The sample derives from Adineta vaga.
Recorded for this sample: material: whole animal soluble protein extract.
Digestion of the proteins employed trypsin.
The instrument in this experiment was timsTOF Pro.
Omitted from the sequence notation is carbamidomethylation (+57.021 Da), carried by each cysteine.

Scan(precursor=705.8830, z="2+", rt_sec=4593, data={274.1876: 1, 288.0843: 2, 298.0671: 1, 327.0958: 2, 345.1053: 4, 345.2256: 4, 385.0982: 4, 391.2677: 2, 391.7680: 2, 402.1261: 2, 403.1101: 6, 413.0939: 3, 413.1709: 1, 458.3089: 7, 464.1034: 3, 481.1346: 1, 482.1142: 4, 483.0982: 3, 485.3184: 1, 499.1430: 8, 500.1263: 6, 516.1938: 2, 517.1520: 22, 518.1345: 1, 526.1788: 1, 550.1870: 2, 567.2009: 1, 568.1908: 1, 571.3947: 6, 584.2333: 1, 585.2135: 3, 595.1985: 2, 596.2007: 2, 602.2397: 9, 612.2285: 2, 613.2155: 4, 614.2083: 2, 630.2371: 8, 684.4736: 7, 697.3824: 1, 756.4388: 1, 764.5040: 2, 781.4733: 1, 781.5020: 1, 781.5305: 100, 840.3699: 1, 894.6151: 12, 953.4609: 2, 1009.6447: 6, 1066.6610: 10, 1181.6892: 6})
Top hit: NDDGDIPLILAVR
Assignment confidence: 0.99
Formula: C61H103N17O21
Calculated monoisotopic mass: 1409.7514 Da
Order not fixed by the main ion series: N1-D2, V12-R13
Annotation: 274.1876 = y2, 345.2256 = y3, 458.3089 = y4, 571.3947 = y5, 684.4736 = y6, 781.5305 = y7, 391.2677 = y7²⁺, 894.6151 = y8, 1009.6447 = y9, 1066.6610 = y10, 1181.6892 = y11, 345.1053 = b3, 402.1261 = b4, 517.1520 = b5, 630.2371 = b6, 840.3699 = b8, 953.4609 = b9, 764.5040 = y7-NH3, 327.0958 = b3-H2O, 385.0982 = b4-NH3, 499.1430 = b5-H2O, 500.1263 = b5-NH3, 612.2285 = b6-H2O, 613.2155 = b6-NH3, 602.2397 = a6, 288.0843 = internal DDG, 403.1101 = internal DDGD